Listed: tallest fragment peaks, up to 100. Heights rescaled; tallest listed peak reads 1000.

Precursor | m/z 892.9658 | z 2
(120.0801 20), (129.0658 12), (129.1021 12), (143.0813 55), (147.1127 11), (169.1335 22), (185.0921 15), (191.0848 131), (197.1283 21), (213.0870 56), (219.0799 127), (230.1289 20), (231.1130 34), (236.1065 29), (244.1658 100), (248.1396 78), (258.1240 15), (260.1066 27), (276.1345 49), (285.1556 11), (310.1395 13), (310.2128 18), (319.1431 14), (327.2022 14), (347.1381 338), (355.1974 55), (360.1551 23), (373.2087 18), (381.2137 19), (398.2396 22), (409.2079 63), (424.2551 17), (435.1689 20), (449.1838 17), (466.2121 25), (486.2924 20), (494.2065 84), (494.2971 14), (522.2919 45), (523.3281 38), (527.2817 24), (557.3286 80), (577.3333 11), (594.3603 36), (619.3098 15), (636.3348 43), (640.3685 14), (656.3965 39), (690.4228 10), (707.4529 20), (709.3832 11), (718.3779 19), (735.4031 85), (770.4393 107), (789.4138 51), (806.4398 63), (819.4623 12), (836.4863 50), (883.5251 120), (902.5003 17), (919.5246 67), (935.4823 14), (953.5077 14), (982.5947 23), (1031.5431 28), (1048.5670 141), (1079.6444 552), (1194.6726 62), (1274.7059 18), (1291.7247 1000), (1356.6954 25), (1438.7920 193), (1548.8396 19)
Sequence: SMQFPDPVINVAIEPK, 99%
Modifications: none; Chemical formula: C81H129N19O24S; Calculated monoisotopic mass: 1783.9179 Da; Precursor error: -0.5 ppm; Backbone bonds with an ion: 14 of 15; Observed mass: 1783.917 Da; Specificity: one end was not made by the enzyme; Stretches of unproven order: S1-M2
Marked peaks: 120.0801 = imm(F), 129.1021 = y1-H2O, 147.1127 = y1, 169.1335 = int(PV-CO), 185.0921 = int(PD-CO), 191.0848 = a2, 197.1283 = int(PV), 213.0870 = int(PD), 219.0799 = b2, 244.1658 = y2, 248.1396 = int(QF-CO), 260.1066 = int(MQ), 276.1345 = int(QF), 285.1556 = int(NVA), 310.1395 = int(PDP), 310.2128 = int(PVI), 319.1431 = a3, 327.2022 = int(VIN), 347.1381 = b3, 355.1974 = y3-H2O, 360.1551 = int(FPD), 373.2087 = y3, 398.2396 = int(INVA), 409.2079 = int(PDPV), 424.2551 = int(PVIN), 466.2121 = a4, 486.2924 = y4, 494.2065 = b4, 522.2919 = int(PDPVI), 557.3286 = y5, 594.3603 = int(PVINVA), 636.3348 = int(PDPVIN), 656.3965 = y6, 770.4393 = y7, 883.5251 = y8, 982.5947 = y9, 1079.6444 = y10, 1194.6726 = y11, 1274.7059 = y12-NH3, 1291.7247 = y12, 1438.7920 = y13, 1548.8396 = y14-H2O

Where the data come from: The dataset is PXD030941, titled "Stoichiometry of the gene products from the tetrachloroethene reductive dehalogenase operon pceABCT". The sample was digested using trypsin. Tandem mass spectra were obtained on Orbitrap Exploris 480.